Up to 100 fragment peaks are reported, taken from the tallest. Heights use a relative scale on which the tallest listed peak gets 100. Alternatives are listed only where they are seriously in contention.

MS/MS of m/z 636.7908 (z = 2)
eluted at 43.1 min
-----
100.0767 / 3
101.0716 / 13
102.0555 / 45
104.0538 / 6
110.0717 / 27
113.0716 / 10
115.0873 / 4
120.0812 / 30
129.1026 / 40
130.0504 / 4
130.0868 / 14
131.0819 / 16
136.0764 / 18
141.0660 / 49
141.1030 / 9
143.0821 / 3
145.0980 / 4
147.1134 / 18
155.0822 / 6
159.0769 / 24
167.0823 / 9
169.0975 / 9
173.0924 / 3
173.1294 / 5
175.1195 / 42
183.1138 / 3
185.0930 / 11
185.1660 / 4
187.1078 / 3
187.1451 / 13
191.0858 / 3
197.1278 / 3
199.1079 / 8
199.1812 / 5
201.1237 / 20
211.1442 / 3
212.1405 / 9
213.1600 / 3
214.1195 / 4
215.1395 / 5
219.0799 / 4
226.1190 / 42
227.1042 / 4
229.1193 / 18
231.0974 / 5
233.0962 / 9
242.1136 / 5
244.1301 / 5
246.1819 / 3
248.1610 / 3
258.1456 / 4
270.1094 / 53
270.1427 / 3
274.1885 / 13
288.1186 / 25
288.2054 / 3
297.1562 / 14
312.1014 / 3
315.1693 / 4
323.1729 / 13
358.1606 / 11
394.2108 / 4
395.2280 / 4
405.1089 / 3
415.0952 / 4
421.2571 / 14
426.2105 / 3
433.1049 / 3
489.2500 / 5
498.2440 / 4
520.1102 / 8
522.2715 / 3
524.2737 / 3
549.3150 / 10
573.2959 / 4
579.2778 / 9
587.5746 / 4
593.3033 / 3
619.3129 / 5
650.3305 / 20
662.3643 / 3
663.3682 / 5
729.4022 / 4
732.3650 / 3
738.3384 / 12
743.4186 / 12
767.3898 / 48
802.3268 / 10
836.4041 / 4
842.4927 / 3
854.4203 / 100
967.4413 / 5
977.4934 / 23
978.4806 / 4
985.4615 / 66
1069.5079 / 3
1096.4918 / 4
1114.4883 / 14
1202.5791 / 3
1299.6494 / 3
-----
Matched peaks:
| m/z | ion |
|---|---|
| 175.1195 | y1 |
| 274.1885 | y2 |
| 421.2571 | y3 |
| 549.3150 | y4 |
| 767.3898 | y6 |
| 854.4203 | y7 |
| 985.4615 | y8 |
| 159.0769 | b2 |
| 288.1186 | b3 |
| 836.4041 | y7-H2O |
| 1096.4918 | y9-H2O |
| 141.0660 | b2-H2O |
| 270.1094 | b3-H2O |
| 131.0819 | a2 |
| 191.0858 | int. MS-CO |
| 219.0799 | int. MS |
| 231.0974 | int. TE |
| 101.0716 | immonium Q |
| 102.0555 | immonium E |
| 104.0538 | immonium M |
| 120.0812 | immonium F |
Sequence: GTEMSMSQFVR
Certainty: 99%
Theoretical neutral mass: 1271.5638 Da
Mass error: +2.5 ppm
Cleavages seen: 8 of 10
Protein: Lysine-specific demethylase 2B (KDM2B, Q8NHM5)
Residues: 148-158
Measured neutral mass: 1271.567 Da
Residues the ladder does not order: G1-T2, M6-S7

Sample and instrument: Sample organism: Homo sapiens. Conditions of this sample: strain: K562; genotype: expressing GFP-RING1B; treatment: vehicle (DMSO); extract: GFP-Trap pull-down. Protease for the digest: trypsin. MS instrument: Q Exactive | fragmentation: HCD.